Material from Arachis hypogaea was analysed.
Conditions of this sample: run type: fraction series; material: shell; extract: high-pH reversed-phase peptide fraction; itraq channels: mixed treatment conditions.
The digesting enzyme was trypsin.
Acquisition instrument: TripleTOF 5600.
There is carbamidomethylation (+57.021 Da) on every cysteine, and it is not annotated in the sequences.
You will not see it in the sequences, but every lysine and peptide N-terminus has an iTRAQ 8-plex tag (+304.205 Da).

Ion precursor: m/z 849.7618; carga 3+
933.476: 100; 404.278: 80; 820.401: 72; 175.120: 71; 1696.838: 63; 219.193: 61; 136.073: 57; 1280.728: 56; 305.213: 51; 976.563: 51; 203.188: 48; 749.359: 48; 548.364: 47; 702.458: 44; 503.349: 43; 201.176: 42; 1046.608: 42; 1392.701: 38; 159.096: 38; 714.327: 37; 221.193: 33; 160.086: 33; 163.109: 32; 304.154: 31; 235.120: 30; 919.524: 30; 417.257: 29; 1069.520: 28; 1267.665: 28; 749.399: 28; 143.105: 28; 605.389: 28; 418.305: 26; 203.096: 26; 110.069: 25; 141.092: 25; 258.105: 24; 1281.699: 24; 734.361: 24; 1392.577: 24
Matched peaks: 110.069 (Imm-H); 136.073 (Imm-Y); 175.120 (y1+); 305.213 (cleaved tag); 404.278 (b1+); 503.349 (b2+); 749.359 (y6+); 820.401 (y7+); 933.476 (y8+); 1267.665 (b9+)
Best hit: VVTEADGYQPHLIAPEQGYR
Match probability: 85%
PTMs: only the fixed ones | Chemical formula: C107[13C]7H175N30[15N]O35 | Calculated monoisotopic mass: 2546.3072 Da | Mass error: -17.1 ppm | Explained intensity: 35% | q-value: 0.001 | Measured neutral mass: 2546.264 Da